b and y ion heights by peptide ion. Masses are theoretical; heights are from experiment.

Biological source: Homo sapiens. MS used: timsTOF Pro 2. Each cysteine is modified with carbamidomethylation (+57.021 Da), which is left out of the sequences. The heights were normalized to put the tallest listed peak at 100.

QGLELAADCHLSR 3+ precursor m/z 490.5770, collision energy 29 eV
256.651=47 = y4++
262.151=28 = y2+
299.171=33 = b3+
336.666=45 = y5++
375.235=79 = y3+
394.179=67 = y6++
429.698=81 = y7++
465.217=100 = y8++
512.294=48 = y4+
521.759=39 = y9++
541.298=30 = b5+
586.280=53 = y10++
642.822=33 = y11++
671.333=28 = y12++
672.325=54 = y5+
683.372=27 = b7+
787.352=86 = y6+
798.399=2 = b8+
858.389=46 = y7+
929.426=20 = y8+
1042.510=26 = y9+

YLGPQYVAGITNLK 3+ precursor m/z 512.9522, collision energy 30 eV
260.197=59 = y2+
374.240=43 = y3+
475.287=70 = y4+
559.287=30 = b5+
588.372=72 = y5+
602.340=64 = y11++
645.393=79 = y6+
716.430=100 = y7+
722.351=28 = b6+
815.499=28 = y8+
821.419=40 = b7+
949.478=28 = b9+
978.562=24 = y9+

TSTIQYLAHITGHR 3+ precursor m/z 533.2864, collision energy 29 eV
360.699=100 = y6++
369.199=72 = y3+
396.217=67 = y7++
403.219=62 = b4+
452.759=40 = y8++
470.247=72 = y4+
531.277=43 = b5+
534.291=52 = y9++
583.331=64 = y5+
598.320=39 = y10++
654.862=64 = y11++
705.386=81 = y12++
720.390=45 = y6+
748.902=70 = y13++
791.427=99 = y7+
878.462=44 = b8+
904.511=32 = y8+
1067.574=25 = y9+

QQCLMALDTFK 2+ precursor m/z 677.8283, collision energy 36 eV
395.229=66 = y3+
417.155=75 = b3+
510.256=37 = y4+
623.340=67 = y5+
694.377=92 = y6+
732.317=60 = b6+
825.417=69 = y7+
938.502=100 = y8+
1098.532=80 = y9+

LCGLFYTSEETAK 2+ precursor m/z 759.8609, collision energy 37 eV
274.122=100 = b2+
319.198=36 = y3+
331.143=69 = b3+
444.228=32 = b4+
448.240=51 = y4+
577.283=38 = y5+
591.296=36 = b5+
664.315=26 = y6+
754.359=21 = b6+
765.362=41 = y7+
928.426=57 = y8+
1075.494=29 = y9+
1188.578=21 = y10+
1245.600=38 = y11+

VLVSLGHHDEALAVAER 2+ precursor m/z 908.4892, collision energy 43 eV
375.199=100 = y3+
399.260=29 = b4+
474.267=30 = y4+
658.388=44 = y6+
706.425=53 = b7+
729.425=45 = y7+
843.484=20 = b8+
858.468=39 = y8+
958.510=22 = b9+
973.495=26 = y9+
1110.554=51 = y10+
1247.613=36 = y11+

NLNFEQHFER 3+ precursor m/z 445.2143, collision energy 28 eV
294.648=82 = y4++
304.162=42 = y2+
423.199=21 = y6++
451.230=100 = y3+
489.246=35 = b4+
496.733=65 = y7++
588.289=39 = y4+
610.296=51 = y9++
618.288=44 = b5+
716.347=30 = y5+
746.347=42 = b6+
845.390=43 = y6+
992.458=41 = y7+